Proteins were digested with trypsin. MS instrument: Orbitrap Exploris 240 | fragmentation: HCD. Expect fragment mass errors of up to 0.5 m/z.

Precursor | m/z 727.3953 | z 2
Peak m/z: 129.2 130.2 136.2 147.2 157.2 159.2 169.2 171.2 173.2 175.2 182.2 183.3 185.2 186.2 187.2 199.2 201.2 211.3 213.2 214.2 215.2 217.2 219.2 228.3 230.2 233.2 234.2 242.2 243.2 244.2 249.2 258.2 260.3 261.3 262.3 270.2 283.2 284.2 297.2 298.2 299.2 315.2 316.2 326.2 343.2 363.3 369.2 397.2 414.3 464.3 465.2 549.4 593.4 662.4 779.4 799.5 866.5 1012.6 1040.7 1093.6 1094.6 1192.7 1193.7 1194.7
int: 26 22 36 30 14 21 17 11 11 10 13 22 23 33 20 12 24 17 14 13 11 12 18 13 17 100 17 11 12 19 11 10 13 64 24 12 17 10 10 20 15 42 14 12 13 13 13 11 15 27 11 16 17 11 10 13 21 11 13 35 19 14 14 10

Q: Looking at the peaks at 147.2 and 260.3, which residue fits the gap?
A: The residue matching the gap of 113.1 is leucine or isoleucine (L/I), residue mass 113.1.

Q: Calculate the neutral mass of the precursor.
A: 1452.776 Da. Working: subtract the proton mass 1.00728 from the m/z, then multiply by 2.

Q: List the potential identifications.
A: ANEVIQHLTGMLK [0.99]

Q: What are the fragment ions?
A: 147.2 is y1, 260.3 is y2, 549.4 is y5, 662.4 is y6, 799.5 is y7, 1040.7 is y9, 186.2 is b2, 315.2 is b3, 414.3 is b4, 129.2 is y1-H2O, 242.2 is y2-H2O, 243.2 is y2-NH3, 169.2 is b2-NH3, 297.2 is b3-H2O, 298.2 is b3-NH3, 397.2 is b4-NH3

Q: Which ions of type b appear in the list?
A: b2, b3 and b4.